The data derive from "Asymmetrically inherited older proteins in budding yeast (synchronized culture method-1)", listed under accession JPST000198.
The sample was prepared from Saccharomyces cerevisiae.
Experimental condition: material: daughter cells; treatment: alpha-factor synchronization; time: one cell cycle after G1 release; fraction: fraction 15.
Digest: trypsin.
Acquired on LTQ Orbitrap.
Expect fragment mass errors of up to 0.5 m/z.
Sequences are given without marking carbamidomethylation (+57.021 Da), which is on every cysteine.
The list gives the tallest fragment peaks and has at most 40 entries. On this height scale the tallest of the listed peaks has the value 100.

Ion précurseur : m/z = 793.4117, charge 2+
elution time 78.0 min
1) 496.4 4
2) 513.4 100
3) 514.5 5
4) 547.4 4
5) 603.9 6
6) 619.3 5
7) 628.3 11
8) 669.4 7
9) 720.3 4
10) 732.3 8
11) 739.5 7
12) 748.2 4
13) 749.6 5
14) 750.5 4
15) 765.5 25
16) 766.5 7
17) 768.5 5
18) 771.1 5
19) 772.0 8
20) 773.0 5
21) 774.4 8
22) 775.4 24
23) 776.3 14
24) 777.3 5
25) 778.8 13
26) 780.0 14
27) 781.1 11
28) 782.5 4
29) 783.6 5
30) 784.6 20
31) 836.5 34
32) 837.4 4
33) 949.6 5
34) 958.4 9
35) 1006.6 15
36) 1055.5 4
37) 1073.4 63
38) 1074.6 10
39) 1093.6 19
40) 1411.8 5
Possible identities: {"FTMLSGIAHDPIQR": "very strong"}
Mods: none | Theoretical neutral mass: 1584.8082 Da | Cleavages seen: 10 of 13 | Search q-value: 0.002 | Measured neutral mass: 1584.809 Da | Order not fixed by the main ion series: F1-T2, P11-Q13
Marked peaks: 496.4 is y4-NH3 | 513.4 is y4 | 514.5 is y4 M+1 | 547.4 is y10 2+ | 603.9 is y11 2+ | 619.3 is b6-H2O | 628.3 is y5 | 669.4 is y12 2+ | 732.3 is b7-H2O | 765.5 is y6 | 766.5 is y6 M+1 | 784.6 is precursor-H2O 2+ | 836.5 is y7 | 837.4 is y7 M+1 | 949.6 is y8 | 958.4 is b9 | 1006.6 is y9 | 1055.5 is b10-H2O | 1073.4 is b10 | 1074.6 is b10 M+1 | 1093.6 is y10 | 1411.8 is b13